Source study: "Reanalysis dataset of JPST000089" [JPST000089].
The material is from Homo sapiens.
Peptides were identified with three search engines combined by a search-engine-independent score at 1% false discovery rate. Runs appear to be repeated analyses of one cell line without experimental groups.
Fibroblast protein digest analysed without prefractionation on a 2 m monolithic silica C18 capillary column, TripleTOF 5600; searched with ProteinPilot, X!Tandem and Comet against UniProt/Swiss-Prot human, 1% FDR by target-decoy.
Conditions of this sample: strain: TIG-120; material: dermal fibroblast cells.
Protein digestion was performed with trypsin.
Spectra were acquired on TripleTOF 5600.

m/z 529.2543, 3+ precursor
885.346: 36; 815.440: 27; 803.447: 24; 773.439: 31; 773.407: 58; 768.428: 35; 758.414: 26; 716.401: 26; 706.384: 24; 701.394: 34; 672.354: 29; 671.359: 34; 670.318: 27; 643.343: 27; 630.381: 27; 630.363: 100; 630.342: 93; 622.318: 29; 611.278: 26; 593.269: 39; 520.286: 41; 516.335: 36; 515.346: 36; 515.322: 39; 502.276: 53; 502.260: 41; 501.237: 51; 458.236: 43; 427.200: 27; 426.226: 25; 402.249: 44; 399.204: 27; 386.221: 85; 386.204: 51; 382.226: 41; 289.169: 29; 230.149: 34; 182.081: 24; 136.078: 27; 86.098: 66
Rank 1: TPNNPSC(cam)NADLINR
ID confidence: 99%
Modified residues: carbamidomethylation on C7
Formula: C63H104N22O24S
Intensity explained: 31%
Bonds covered: 8 of 13
Organism: Homo sapiens
Observed mass: 1584.741 Da
Order not fixed by the main ion series: T1-N4, P5-S6, N13-R14
Identified fragments: [(86.098, "imm(L/I)"), (289.169, "y2"), (399.204, "a4"), (402.249, "y3"), (427.200, "b4"), (515.322, "y4"), (593.269, "b6-H2O"), (611.278, "b6"), (630.363, "y5"), (701.394, "y6"), (815.440, "y7"), (885.346, "b8")]